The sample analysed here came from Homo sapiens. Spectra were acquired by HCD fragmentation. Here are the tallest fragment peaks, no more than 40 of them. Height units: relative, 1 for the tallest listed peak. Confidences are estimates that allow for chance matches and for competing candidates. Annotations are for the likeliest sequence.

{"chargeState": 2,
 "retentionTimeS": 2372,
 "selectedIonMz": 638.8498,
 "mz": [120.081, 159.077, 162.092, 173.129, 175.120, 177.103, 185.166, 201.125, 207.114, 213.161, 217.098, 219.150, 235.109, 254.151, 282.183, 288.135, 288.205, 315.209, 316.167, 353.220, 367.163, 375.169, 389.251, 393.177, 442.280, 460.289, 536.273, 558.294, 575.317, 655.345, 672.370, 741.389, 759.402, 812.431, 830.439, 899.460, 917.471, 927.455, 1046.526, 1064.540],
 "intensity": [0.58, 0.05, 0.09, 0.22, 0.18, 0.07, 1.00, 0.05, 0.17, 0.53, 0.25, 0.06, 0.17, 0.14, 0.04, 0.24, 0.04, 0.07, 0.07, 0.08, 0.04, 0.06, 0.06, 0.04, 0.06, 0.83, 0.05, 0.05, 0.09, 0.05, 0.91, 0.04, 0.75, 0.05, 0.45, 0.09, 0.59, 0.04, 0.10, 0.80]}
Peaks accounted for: 175.120 is y1 +R; 288.205 is y2 +I; 389.251 is y3 +T; 460.289 is y4 +A; 575.317 is y5 +D; 672.370 is y6 +P; 759.402 is y7 +S; 830.439 is y8 +A; 917.471 is y9 +S; 1064.540 is y10 +F; 213.161 is b2 +LV; 442.280 is y4-18; 558.294 is y5-17; 655.345 is y6-17; 741.389 is y7-18; 812.431 is y8-18; 899.460 is y9-18; 1046.526 is y10-18; 185.166 is a2; 159.077 is internal-SA; 207.114 is internal-FS-28; 217.098 is internal-FS-18; 235.109 is internal-FS; 393.177 is internal-FSAS; 120.081 is immonium F
Proposed peptides:
- LVFSASPDATIR, 0.99
Elemental formula: C57H93N15O18 | Theoretical neutral mass: 1275.6823 Da | Matched intensity: 86% | Protein match: Pre-mRNA-processing factor 19 (PRPF19, Q9UMS4) | Residues: 278-289